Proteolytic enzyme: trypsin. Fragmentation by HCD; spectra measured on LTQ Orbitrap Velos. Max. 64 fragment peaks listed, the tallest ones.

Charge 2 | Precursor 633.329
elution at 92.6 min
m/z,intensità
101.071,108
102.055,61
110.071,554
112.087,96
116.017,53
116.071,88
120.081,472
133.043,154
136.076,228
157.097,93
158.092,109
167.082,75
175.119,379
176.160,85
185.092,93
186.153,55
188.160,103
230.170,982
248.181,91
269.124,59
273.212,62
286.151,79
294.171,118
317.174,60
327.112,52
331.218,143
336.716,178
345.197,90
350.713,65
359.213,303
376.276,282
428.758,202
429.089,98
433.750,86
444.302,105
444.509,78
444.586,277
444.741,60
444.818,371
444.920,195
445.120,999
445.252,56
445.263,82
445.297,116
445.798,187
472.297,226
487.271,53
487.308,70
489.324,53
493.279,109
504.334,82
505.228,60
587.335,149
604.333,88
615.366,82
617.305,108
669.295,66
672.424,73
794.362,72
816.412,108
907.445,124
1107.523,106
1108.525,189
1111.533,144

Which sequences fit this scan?
(tmt)-EIC(cam)PSFQR
Probability correct: 95%

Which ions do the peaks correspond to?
{"101.071": "imm Q", "102.055": "imm E", "112.087": "imm R-NH3", "120.081": "imm F", "133.043": "imm C(cam)", "158.092": "y(1)-NH3", "175.119": "y(1)", "230.170": "whole tag", "286.151": "y(2)-NH3", "331.218": "a(1)", "359.213": "b(1)", "444.302": "a(2)", "472.297": "b(2)", "604.333": "a(3)", "617.305": "y(5)-NH3", "794.362": "y(6)", "816.412": "b(5)", "907.445": "y(7)"}

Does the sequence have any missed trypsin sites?
None present.

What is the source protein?
Uteroglobin (SCGB1A1, P11684), residues 22 to 29.

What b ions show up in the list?
b1, b2 and b5.